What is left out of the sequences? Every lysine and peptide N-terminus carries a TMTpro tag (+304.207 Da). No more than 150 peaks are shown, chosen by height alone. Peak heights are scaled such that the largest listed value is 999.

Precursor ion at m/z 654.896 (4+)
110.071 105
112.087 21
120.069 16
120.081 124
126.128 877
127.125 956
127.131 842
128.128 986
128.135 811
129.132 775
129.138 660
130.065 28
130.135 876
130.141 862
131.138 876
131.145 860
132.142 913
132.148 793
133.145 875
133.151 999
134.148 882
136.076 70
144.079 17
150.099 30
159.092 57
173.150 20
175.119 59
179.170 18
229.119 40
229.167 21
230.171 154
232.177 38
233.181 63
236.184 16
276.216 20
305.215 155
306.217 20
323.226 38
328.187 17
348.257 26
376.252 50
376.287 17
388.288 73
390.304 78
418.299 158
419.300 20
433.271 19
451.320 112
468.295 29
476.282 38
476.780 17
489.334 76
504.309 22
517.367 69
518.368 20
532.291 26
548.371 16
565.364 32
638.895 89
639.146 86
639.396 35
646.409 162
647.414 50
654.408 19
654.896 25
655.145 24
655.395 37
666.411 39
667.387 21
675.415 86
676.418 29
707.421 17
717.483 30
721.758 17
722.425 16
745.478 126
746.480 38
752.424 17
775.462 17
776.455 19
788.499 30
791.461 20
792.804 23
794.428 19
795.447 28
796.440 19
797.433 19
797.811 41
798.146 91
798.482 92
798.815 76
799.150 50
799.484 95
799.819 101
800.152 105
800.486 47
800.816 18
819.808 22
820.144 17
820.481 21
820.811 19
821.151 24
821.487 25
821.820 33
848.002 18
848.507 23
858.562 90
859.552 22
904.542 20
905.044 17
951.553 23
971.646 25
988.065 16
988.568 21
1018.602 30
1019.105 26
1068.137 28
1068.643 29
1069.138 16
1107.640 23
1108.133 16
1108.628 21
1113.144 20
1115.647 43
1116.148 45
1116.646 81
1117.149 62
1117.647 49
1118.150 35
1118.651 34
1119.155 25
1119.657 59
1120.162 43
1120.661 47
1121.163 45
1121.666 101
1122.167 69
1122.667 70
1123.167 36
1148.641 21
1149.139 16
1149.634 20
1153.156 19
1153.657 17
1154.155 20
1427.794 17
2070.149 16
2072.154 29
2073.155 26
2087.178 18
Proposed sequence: IVEVLLM(ox)KDRETNK
Probability: 99%
PTMs: oxidation on M7 | Precursor neutral mass: 2615.555 Da
Ion assignments:
- 112.087: immonium R-NH3
- 126.128: tag reporter
- 127.125: tag reporter
- 127.131: tag reporter
- 128.128: tag reporter
- 128.135: tag reporter
- 129.132: tag reporter
- 129.138: tag reporter
- 130.135: tag reporter
- 130.141: tag reporter
- 131.138: tag reporter
- 131.145: tag reporter
- 132.142: tag reporter
- 132.148: tag reporter
- 133.145: tag reporter
- 133.151: tag reporter
- 134.148: tag reporter
- 305.215: whole tag
- 306.217: whole tag 13C
- 328.187: int(VEV)
- 390.304: a1
- 418.299: b1
- 419.300: b1 13C
- 451.320: y1
- 476.282: y5++
- 476.780: y5++ 13C
- 517.367: b2
- 518.368: b2 13C
- 565.364: y2
- 638.895: parent-CH4SO++++
- 639.146: parent-CH4SO++++ 13C
- 639.396: parent-CH4SO++++ 13C2
- 646.409: b3
- 647.414: b3 13C
- 654.896: parent++++
- 655.145: parent++++ 13C
- 655.395: parent++++ 13C2
- 666.411: y3
- 717.483: a4
- 745.478: b4
- 746.480: b4 13C
- 795.447: y4
- 858.562: b5
- 951.553: y5
- 971.646: b6

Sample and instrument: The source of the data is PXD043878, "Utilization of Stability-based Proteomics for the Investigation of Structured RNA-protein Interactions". Taxonomy: Homo sapiens. Sample details: strain: LNCaP; material: nuclear lysate. Protease for the digest: trypsin. Instrument and fragmentation method: Orbitrap Exploris 480, HCD.